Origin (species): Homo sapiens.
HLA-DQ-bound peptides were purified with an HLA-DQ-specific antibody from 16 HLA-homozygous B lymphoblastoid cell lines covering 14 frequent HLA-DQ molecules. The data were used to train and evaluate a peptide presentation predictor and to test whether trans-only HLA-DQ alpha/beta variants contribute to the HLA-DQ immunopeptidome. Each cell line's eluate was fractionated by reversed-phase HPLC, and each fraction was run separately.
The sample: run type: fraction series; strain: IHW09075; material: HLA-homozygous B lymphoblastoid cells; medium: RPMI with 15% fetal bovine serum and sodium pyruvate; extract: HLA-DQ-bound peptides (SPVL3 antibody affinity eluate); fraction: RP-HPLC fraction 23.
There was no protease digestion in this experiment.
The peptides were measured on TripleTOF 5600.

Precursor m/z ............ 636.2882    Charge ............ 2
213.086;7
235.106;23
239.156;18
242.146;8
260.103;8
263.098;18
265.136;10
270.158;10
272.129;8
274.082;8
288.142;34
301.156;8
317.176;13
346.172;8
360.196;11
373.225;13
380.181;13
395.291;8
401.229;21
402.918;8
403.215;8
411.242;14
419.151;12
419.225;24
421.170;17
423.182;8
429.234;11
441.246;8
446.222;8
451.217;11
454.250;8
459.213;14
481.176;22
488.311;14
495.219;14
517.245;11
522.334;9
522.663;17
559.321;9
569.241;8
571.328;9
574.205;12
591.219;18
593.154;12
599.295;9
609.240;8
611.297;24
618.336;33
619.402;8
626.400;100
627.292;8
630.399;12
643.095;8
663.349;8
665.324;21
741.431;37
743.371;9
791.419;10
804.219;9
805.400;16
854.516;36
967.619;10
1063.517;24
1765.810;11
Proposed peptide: DFSSIIQTCSGN (confidence 90%)
Elemental formula: C52H82N14O21S; Theoretical neutral mass: 1270.5500 Da; Precursor mass error: +9.3 ppm; Intensity explained: 13%; Protein: Syntaxin-12 (STX12, Q86Y82); Location: 21-32; Observed mass: 1270.562 Da
Fragment ions:
213.086;7 unknown
235.106;23 a2
239.156;18 unknown
242.146;8 unknown
260.103;8 unknown
263.098;18 b2
265.136;10 unknown
270.158;10 unknown
272.129;8 unknown
274.082;8 unknown
288.142;34 unknown
301.156;8 unknown
317.176;13 unknown
346.172;8 unknown
360.196;11 unknown
373.225;13 unknown
380.181;13 unknown
395.291;8 unknown
401.229;21 unknown
402.918;8 unknown
403.215;8 unknown
411.242;14 unknown
419.151;12 b4-H2O
419.225;24 unknown
421.170;17 unknown
423.182;8 unknown
429.234;11 unknown
441.246;8 unknown
446.222;8 unknown
451.217;11 unknown
454.250;8 unknown
459.213;14 unknown
481.176;22 y5
488.311;14 unknown
495.219;14 unknown
517.245;11 unknown
522.334;9 unknown
522.663;17 unknown
559.321;9 unknown
569.241;8 unknown
571.328;9 unknown
574.205;12 unknown
591.219;18 y6-H2O
593.154;12 unknown
599.295;9 unknown
609.240;8 y6
611.297;24 unknown
618.336;33 unknown
619.402;8 unknown
626.400;100 unknown
627.292;8 precursor-H2O++
630.399;12 unknown
643.095;8 unknown
663.349;8 b6
665.324;21 unknown
741.431;37 unknown
743.371;9 unknown
791.419;10 b7
804.219;9 unknown
805.400;16 unknown
854.516;36 unknown
967.619;10 unknown
1063.517;24 unknown
1765.810;11 unknown